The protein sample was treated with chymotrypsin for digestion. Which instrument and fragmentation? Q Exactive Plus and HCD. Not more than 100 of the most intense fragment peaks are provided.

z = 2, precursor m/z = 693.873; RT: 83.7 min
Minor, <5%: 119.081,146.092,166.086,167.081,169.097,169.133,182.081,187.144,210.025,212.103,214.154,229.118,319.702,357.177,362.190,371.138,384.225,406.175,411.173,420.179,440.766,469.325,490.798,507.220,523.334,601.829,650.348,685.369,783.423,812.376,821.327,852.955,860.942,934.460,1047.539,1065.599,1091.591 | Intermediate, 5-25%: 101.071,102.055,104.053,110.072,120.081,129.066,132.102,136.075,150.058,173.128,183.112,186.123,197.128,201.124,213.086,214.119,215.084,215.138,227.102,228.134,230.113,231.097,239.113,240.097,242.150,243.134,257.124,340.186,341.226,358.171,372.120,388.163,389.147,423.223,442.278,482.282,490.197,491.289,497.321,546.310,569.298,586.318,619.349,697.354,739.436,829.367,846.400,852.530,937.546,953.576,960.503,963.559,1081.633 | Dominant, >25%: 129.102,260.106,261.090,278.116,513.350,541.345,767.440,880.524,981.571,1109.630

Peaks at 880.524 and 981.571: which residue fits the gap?
Gap of 101.047 observed, consistent with residue mass 101.048 for threonine (T).

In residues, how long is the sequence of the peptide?
The peptide is 12 residues long.

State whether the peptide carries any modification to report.
No, none.

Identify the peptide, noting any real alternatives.
RALTVPELTQQM (99%)

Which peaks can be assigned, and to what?
150.06 → y(1)+
278.12 → y(2)+
406.18 → y(3)+
507.22 → y(4)+
846.40 → y(7)+
341.23 → b(3)+
442.28 → b(4)+
541.35 → b(5)+
319.70 → b(6)++
767.44 → b(7)+
384.23 → b(7)++
880.52 → b(8)+
440.77 → b(8)++
981.57 → b(9)+
491.29 → b(9)++
1109.63 → b(10)+
619.35 → b(11)++
260.11 → y(2)-H2O+
261.09 → y(2)-NH3+
388.16 → y(3)-H2O+
389.15 → y(3)-NH3+
490.20 → y(4)-NH3+
523.33 → b(5)-H2O+
963.56 → b(9)-H2O+
482.28 → b(9)-H2O++
546.31 → b(10)-H2O++
513.35 → a(5)+
852.53 → a(8)+
953.58 → a(9)+
1081.63 → a(10)+
169.13 → internal VP-CO
173.13 → internal TV-CO
183.11 → internal TV-H2O
187.14 → internal LT-CO
197.13 → internal VP
201.12 → internal TV
212.10 → internal TQ-H2O
215.14 → internal LT
227.10 → internal PE
230.11 → internal TQ
243.13 → internal EL
257.12 → internal QQ
340.19 → internal PEL
358.17 → internal TQQ
697.35 → internal PELTQQ
101.07 → imm(Q)
102.06 → imm(E)
104.05 → imm(M)

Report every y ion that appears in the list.
y1, y2, y3, y4 and y7.

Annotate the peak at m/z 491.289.
Ion b(9)++ is the peak at m/z 491.289: the first 9 residues (RALTVPELT), charge 2+.

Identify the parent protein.
Tubulin beta-3 chain (TUBB3, Q13509), residues 282 to 293; number of other genes with the same peptide: 5.